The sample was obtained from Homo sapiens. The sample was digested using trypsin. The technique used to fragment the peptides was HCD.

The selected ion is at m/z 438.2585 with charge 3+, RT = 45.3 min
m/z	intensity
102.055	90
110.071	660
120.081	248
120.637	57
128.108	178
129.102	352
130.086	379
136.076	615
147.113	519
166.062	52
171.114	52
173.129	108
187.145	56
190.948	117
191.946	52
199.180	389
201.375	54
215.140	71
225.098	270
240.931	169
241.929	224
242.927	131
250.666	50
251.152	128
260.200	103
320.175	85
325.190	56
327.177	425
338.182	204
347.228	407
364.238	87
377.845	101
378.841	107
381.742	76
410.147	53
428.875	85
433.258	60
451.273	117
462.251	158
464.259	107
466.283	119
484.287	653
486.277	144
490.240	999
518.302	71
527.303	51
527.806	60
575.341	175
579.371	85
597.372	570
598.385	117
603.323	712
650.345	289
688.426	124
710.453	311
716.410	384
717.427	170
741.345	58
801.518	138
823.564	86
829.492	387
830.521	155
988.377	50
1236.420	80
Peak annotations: 110.07: immonium H | 129.10: y1-H2O | 130.09: y1-NH3 | 136.08: immonium Y | 147.11: y1 | 225.10: internal HS | 251.15: internal LH | 260.20: y2 | 327.18: b2 | 338.18: internal LHS | 347.23: y3 | 462.25: a3 | 466.28: y4-H2O | 484.29: y4 | 490.24: b3 | 597.37: y5 | 603.32: b4 | 710.45: y6 | 716.41: b5 | 829.49: b6
Peptide: (ac)-RQYLLLHSLK (confidence 90%)
PTMs: acetylation on the N-terminus
Elemental formula: C61H101N17O15
Theoretical neutral mass: 1311.7663 Da
Error: -9.6 ppm
Share of listed intensity explained: 63%
Organism: Homo sapiens
Measured neutral mass: 1311.754 Da
Order not fixed by the main ion series: R1-Q2